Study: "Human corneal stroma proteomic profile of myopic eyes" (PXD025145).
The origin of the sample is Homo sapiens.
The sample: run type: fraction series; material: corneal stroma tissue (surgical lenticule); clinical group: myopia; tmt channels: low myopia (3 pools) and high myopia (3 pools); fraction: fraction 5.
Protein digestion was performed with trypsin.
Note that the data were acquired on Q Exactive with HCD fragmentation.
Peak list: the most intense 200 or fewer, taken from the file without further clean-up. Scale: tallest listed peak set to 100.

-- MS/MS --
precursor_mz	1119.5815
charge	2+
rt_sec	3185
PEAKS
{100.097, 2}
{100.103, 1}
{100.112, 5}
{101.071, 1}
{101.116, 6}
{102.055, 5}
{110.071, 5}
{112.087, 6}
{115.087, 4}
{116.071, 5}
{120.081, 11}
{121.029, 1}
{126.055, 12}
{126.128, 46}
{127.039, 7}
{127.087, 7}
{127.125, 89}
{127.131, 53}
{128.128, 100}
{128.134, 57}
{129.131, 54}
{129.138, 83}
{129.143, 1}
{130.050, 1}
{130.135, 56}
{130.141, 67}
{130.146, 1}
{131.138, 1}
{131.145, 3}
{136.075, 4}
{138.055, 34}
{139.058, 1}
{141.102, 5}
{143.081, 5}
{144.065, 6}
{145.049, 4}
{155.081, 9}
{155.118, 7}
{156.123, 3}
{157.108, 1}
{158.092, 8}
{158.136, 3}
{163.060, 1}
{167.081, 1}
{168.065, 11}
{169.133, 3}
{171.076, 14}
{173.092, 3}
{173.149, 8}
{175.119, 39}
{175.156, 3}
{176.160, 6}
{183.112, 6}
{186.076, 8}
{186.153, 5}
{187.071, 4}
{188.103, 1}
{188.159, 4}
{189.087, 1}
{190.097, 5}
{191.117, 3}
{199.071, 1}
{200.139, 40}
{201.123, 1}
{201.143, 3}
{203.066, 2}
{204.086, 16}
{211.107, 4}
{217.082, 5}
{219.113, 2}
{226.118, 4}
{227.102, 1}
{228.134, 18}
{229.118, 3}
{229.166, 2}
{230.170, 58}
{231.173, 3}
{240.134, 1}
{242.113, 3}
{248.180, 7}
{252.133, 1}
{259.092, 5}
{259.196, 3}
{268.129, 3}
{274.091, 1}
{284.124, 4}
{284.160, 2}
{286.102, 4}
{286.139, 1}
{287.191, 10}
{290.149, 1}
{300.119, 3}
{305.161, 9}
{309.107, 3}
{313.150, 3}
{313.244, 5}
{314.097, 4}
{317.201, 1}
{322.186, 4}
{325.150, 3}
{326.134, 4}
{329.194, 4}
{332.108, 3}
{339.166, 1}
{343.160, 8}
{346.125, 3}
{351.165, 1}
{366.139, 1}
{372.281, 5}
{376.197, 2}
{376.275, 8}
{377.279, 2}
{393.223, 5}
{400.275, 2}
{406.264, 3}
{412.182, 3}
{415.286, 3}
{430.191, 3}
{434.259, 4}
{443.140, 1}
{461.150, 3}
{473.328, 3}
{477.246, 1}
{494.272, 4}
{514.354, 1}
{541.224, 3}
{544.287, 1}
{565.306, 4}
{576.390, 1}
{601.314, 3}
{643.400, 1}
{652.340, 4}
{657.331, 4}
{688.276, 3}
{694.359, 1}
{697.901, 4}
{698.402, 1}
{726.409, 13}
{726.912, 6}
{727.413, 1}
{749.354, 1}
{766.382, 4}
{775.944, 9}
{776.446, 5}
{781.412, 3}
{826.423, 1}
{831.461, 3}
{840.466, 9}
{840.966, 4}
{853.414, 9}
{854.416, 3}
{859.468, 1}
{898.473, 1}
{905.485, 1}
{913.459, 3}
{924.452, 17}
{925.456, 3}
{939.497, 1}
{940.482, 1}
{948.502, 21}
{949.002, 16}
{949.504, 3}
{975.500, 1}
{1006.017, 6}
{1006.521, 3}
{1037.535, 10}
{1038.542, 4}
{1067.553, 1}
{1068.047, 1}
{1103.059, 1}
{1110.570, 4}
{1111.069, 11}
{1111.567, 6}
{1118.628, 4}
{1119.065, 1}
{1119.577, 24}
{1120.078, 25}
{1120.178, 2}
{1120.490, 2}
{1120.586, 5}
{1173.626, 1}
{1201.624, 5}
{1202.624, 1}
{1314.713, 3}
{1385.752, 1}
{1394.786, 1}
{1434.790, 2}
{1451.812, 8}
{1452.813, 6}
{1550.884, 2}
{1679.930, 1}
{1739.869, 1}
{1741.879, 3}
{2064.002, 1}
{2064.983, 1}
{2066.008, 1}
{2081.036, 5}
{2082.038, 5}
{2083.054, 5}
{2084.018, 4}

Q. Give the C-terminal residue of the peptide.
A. Residue: arginine (R).

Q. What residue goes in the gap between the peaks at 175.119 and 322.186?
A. A gap of 147.067 fits phenylalanine (F), residue mass 147.068.

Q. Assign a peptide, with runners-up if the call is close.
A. NIDSEEVGK[TMT6plex]IASNSATAFR
Conf.: 0.99

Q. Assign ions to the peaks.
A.
- 128.128: tag reporter
- 127.125: tag reporter
- 129.138: tag reporter
- 130.141: tag reporter
- 230.170: cleaved tag
- 128.134: tag reporter
- 130.135: tag reporter
- 129.131: tag reporter
- 127.131: tag reporter
- 126.128: tag reporter
- 200.139: a2
- 175.119: y1
- 1120.078: precursor²⁺ isotope
- 1119.577: precursor²⁺
- 948.502: y16²⁺
- 228.134: b2
- 924.452: y9
- 949.002: y16²⁺ isotope
- 726.409: y12²⁺
- 1111.069: precursor-NH3²⁺
- 120.081: immonium F
- 1037.535: y10
- 775.944: y13²⁺
- 853.414: y8
- 840.466: y14²⁺
- 155.081: int AT-H2O
- 305.161: y2-NH3
- 158.092: y1-NH3
- 1451.812: y12
- 343.160: b3
- 1111.567: precursor-NH3²⁺ isotope
- 112.087: immonium R-NH3
- 1452.813: y12 isotope
- 726.912: y12²⁺ isotope
- 1006.017: y17²⁺
- 217.082: int SE
- 776.446: y13²⁺ isotope
- 1120.586: precursor²⁺ 2nd isotope
- 102.055: immonium E
- 259.092: int EE
- 393.223: y3
- 1201.624: b9
- 840.966: y14²⁺ isotope
- 326.134: b3-NH3
- 322.186: y2
- 494.272: y4
- 652.340: y6
- 697.901: y11²⁺
- 766.382: y7
- 314.097: int DSE-H2O
- 211.107: b2-NH3
- 1038.542: y10 isotope
- 565.306: y5
- 1110.570: precursor-H2O²⁺
- 332.108: int DSE
- 231.173: cleaved tag isotope
- 430.191: b4
- 949.504: y16²⁺ 2nd isotope
- 925.456: y9 isotope
- 346.125: int SEE
- 415.286: int GK[TMT6plex]
- 229.118: int ID
- 854.416: y8 isotope
- 268.129: int EVG-H2O
- 601.314: b9²⁺
- 461.150: int DSEE
- 412.182: b4-H2O
- 325.150: b3-H2O
- 191.117: int AF-CO
- 1006.521: y17²⁺ isotope
- 688.276: b6
- 1314.713: b10
- 173.092: int AT
- 541.224: b5-H2O
- 831.461: y14-H2O²⁺
- 131.145: tag reporter
- 201.143: a2 isotope
- 203.066: int DS
- 1434.790: y12-NH3
- 376.197: y3-NH3
- 1550.884: y13
- 219.113: int AF
- 1394.786: y11
- 749.354: y7-NH3
- 131.138: tag reporter
- 643.400: int EVGK[TMT6plex]
- 189.087: int SE-CO
- 157.108: y1-H2O
- 514.354: int VGK[TMT6plex]
- 286.139: int EVG
- 1173.626: a9
- 129.143: tag reporter
- 939.497: y16-H2O²⁺
- 698.402: y11²⁺ isotope
- 1202.624: b9 isotope
- 477.246: y4-NH3
- 727.413: y12²⁺ 2nd isotope
- 201.123: int ID-CO
- 199.071: int SE-H2O
- 1679.930: y14
- 1385.752: b11
- 130.146: tag reporter